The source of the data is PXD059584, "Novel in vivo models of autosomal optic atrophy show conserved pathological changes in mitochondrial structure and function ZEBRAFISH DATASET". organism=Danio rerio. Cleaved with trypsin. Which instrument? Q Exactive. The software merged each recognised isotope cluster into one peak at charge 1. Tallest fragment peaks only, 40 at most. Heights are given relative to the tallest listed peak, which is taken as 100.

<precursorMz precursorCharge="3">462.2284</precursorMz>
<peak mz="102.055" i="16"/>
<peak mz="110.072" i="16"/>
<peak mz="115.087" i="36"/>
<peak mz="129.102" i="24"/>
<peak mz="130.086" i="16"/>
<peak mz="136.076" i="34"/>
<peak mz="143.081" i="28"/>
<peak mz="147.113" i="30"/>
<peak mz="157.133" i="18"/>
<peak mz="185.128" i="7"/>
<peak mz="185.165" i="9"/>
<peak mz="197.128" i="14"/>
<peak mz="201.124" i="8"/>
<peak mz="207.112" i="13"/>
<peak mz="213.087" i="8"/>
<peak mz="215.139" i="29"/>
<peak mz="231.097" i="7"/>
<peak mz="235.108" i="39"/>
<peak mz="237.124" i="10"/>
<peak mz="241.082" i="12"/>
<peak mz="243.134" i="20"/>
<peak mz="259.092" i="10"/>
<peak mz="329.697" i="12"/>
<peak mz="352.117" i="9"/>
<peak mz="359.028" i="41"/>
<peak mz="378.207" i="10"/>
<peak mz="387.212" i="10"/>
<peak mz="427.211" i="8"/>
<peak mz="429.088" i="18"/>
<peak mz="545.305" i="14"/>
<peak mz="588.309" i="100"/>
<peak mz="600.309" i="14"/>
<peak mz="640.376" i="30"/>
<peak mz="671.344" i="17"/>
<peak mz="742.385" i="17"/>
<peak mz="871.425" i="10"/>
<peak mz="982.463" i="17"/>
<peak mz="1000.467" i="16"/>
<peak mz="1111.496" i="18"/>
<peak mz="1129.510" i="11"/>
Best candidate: AALEEEAASHTQK
Probability correct: 0.99
Calculated mass: 1383.6630 Da
Precursor mass error: +0.3 ppm
Bonds covered: 8 of 12
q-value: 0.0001
Source protein: Sperm-associated antigen 7 homolog (spag7, Q7SYJ9)
Species: Danio rerio
Order not fixed by the main ion series: S9-Q12
Peaks accounted for: imm. E (102.055), imm. H (110.072), a2 (115.087), y1-H2O (129.102), y1-NH3 (130.086), b2 (143.081), y1 (147.113), y8-H2O^2 (427.211), y5 (600.309), y6 (671.344), y7 (742.385), y8 (871.425), y9-H2O (982.463), y9 (1000.467), y10-H2O (1111.496), y10 (1129.510)